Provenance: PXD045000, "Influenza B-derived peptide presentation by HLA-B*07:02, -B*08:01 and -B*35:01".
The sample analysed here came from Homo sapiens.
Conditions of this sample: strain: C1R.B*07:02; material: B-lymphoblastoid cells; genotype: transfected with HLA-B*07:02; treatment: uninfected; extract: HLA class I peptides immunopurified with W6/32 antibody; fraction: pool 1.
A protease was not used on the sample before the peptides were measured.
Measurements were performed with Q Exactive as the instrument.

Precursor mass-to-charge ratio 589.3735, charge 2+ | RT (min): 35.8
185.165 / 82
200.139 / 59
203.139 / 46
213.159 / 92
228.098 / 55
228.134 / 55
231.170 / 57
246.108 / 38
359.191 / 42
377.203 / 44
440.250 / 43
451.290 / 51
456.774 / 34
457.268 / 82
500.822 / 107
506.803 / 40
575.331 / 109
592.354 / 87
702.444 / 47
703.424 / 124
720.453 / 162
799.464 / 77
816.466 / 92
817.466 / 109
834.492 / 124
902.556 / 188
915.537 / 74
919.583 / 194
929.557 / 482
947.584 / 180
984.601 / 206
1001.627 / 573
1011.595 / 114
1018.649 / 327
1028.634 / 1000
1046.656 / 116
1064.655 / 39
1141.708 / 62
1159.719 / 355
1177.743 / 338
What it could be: {"QPRPLKNLVL": "99%"}
Mods: none
Calculated monoisotopic mass: 1176.7343 Da
Mass error: -1.6 ppm
Backbone bonds with an ion: 5 of 9
Source protein: Splicing factor 3B subunit 3 (SF3B3, Q15393)
Organism: Homo sapiens
Neutral mass: 1176.732 Da
Annotated peaks: 231.170 is y(2); 592.354 is b(5); 720.453 is b(6); 834.492 is b(7); 947.584 is b(8); 1046.656 is b(9); 213.159 is y(2)-H2O; 575.331 is b(5)-NH3; 702.444 is b(6)-H2O; 703.424 is b(6)-NH3; 817.466 is b(7)-NH3; 929.557 is b(8)-H2O; 1028.634 is b(9)-H2O; 919.583 is a(8); 1018.649 is a(9); 1177.743 is prec; 200.139 is internal NL-CO; 228.134 is internal NL